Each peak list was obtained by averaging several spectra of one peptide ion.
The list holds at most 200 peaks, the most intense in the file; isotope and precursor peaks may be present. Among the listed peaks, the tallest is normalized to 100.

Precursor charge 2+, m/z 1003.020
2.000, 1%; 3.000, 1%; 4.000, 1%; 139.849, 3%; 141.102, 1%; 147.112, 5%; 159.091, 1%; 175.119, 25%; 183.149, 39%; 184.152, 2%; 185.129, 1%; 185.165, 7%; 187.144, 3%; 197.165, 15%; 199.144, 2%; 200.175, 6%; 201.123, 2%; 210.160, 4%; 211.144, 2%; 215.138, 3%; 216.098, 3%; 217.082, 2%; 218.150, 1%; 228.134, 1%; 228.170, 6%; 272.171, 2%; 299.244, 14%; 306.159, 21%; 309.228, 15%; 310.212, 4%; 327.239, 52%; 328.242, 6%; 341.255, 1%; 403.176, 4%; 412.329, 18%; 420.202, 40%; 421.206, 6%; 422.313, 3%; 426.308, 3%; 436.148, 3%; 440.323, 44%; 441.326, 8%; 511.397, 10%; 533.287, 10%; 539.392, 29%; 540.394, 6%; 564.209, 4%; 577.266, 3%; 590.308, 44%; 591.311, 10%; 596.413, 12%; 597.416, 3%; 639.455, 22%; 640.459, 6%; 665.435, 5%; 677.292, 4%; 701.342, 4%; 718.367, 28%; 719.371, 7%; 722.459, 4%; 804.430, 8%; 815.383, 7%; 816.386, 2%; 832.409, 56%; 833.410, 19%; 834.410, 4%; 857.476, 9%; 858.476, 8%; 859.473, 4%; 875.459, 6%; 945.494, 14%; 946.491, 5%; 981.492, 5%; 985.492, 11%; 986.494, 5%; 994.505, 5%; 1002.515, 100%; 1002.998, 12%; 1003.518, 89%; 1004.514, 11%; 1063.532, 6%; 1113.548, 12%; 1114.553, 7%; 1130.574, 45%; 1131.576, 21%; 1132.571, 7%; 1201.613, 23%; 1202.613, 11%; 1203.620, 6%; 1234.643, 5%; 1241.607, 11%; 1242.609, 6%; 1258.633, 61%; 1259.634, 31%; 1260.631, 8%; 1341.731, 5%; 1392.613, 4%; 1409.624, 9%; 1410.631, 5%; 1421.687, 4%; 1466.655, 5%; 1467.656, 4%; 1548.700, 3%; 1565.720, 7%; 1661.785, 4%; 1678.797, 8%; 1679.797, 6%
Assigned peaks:
m/z 175.119: y1 +R
m/z 306.159: y2 +M
m/z 420.202: y3 +N
m/z 533.287: y4 +L
m/z 590.308: y5 +G
m/z 718.367: y6 +Q
m/z 832.409: y7 +N
m/z 945.494: y8 +L
m/z 1130.574: y10 +QG
m/z 1201.613: y11 +A
m/z 1258.633: y12 +G
m/z 1409.624: y13 +C[+47.9847]
m/z 1466.655: y14 +G
m/z 1565.720: y15 +V
m/z 1678.797: y16 +I
m/z 228.170: b2 +KV
m/z 327.239: b3 +V
m/z 440.323: b4 +I
m/z 539.392: b5 +V
m/z 596.413: b6 +G
m/z 804.430: b8 +C[+47.9847]G
m/z 875.459: b9 +A
m/z 403.176: y3-17
m/z 701.342: y6-17
m/z 815.383: y7-17
m/z 1113.548: y10-17
m/z 1241.607: y12-17
m/z 1548.700: y15-17
m/z 1661.785: y16-17
m/z 210.160: b2-18
m/z 211.144: b2-17
m/z 309.228: b3-18
m/z 310.212: b3-17
m/z 422.313: b4-18
m/z 200.175: a2
m/z 299.244: a3
m/z 412.329: a4
m/z 511.397: a5
m/z 994.505: parent-17^2
m/z 199.144: int VV
m/z 228.134: int LN
m/z 328.242: b3+i
m/z 421.206: y3+i
m/z 441.326: b4+i
m/z 540.394: b5+i
m/z 591.311: y5+i
m/z 597.416: b6+i
m/z 719.371: y6+i
m/z 816.386: y7-17+i
m/z 833.410: y7+i
m/z 834.410: y7+2i
m/z 946.491: y8+i
m/z 1114.553: y10-17+i
m/z 1131.576: y10+i
m/z 1132.571: y10+2i
m/z 1202.613: y11+i
m/z 1203.620: y11+2i
m/z 1242.609: y12-17+i
m/z 1259.634: y12+i
m/z 1260.631: y12+2i
m/z 1410.631: y13+i
m/z 1467.656: y14+i
m/z 1679.797: y16+i
Putative peptide: KVVIVGC[+47.9847]GAQGLNQGLNMR [confident, 99%]
Monoisotopic mass: 2004.0245 Da; Explained intensity: 67%; Organism: Escherichia coli; Residues the ladder does not order: K1-V2, Q10-G11

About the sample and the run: The material is from Escherichia coli. Fragmentation type: HCD.